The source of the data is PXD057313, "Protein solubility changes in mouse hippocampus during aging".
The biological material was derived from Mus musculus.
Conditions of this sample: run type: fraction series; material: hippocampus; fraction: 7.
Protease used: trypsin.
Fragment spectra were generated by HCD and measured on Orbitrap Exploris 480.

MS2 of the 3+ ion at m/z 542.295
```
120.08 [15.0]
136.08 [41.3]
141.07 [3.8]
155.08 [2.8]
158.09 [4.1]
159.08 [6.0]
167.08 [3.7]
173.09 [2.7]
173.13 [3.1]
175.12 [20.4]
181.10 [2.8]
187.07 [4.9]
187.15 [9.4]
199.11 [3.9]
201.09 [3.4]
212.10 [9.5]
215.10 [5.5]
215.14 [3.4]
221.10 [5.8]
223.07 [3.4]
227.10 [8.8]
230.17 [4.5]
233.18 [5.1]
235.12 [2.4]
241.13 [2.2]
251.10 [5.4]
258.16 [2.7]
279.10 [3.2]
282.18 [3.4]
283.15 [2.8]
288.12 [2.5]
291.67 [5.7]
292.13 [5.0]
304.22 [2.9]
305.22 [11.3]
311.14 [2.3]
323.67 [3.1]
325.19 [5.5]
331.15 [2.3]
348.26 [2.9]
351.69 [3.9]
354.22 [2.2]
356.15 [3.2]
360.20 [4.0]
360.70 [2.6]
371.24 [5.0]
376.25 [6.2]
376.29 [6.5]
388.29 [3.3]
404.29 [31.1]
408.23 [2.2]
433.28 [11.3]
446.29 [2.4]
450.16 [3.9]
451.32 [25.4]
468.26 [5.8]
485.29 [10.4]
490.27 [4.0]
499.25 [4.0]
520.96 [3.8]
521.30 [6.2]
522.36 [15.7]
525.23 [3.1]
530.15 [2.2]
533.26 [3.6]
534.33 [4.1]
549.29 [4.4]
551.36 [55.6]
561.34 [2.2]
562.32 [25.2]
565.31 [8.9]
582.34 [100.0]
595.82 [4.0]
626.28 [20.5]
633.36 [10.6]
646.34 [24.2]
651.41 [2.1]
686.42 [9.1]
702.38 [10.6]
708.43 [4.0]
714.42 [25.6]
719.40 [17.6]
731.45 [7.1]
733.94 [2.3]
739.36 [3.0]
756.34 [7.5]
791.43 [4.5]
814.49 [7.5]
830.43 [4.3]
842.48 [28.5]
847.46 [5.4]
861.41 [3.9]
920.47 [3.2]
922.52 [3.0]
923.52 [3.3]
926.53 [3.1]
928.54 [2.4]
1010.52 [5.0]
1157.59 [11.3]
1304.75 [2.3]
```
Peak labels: 120.08 Imm-F, 136.08 Imm-Y, 158.09 y1-NH3, 175.12 y1, 258.16 y2-CH4SO, 291.67 y5-CH4SO^2, 305.22 intact tag, 323.67 y5^2, 325.19 internal PNL, 371.24 y3-CH4SO, 376.29 a1, 404.29 b1, 485.29 y4-CH4SO, 490.27 b5^2, 520.96 precursor-CH4SO^3, 521.30 precursor-CH4SO^3 M+1, 549.29 y4, 551.36 b2, 582.34 y5-CH4SO, 595.82 b7^2, 646.34 y5, 686.42 a3, 714.42 b3, 719.40 y6-CH4SO, 814.49 a4, 842.48 b4, 847.46 y7-CH4SO, 1010.52 y8-CH4SO, 1157.59 y9-CH4SO
Top hit: [TMTpro]-VFYQHPNLM[Oxidation]R
Confidence: confident
Elemental formula: C68[13C]7H114N18[15N]2O18S
Theoretical neutral mass: 1623.8516 Da
Matched intensity: 56%
Precursor neutral mass: 1623.863 Da